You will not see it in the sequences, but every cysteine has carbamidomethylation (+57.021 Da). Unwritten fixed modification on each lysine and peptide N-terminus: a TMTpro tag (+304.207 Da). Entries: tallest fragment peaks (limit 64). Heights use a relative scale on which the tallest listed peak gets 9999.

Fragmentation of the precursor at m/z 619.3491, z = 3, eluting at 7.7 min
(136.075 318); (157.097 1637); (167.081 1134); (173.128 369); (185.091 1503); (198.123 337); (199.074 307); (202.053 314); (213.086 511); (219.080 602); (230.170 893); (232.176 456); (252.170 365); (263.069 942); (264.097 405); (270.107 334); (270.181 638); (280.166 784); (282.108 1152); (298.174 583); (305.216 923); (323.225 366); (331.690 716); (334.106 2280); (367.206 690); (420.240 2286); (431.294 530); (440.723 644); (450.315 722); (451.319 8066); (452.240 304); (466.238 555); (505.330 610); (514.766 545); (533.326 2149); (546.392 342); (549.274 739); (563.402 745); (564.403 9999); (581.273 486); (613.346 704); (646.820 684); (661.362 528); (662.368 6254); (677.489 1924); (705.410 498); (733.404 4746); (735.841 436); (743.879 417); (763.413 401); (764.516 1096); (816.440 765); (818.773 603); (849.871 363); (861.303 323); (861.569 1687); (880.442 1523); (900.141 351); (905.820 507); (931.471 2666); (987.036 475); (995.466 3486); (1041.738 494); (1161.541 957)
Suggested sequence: DIEAM[Oxidation]DPSILK
P(correct): 99%
PTMs: oxidation on M5 | Organism: Homo sapiens | Precursor neutral mass: 1855.025 Da
Explained peaks: {"internal PS-CO": 157.097, "internal PS-H2O": 167.081, "internal PS": 185.091, "internal DP": 213.086, "internal AM[Oxidation]": 219.080, "internal M[Oxidation]D": 263.069, "internal PSI-H2O": 280.166, "internal PSI": 298.174, "intact tag": 305.216, "internal AM[Oxidation]D": 334.106, "b1": 420.240, "y5++": 431.294, "y1": 451.319, "a2": 505.330, "b2": 533.326, "y2-H2O": 546.392, "y2": 564.403, "p-H2O+++": 613.346, "b3": 662.368, "y3": 677.489, "a4": 705.410, "b4": 733.404, "y4": 764.516, "b5-CH4SO": 816.440, "y5": 861.569, "b5": 880.442, "b6-CH4SO": 931.471, "b6": 995.466, "b8-H2O": 1161.541}

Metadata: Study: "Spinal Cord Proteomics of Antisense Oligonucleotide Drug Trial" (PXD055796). The sample originates from Homo sapiens. Peptides were generated by digestion with trypsin. Instrument: Orbitrap Astral (fragmentation by HCD).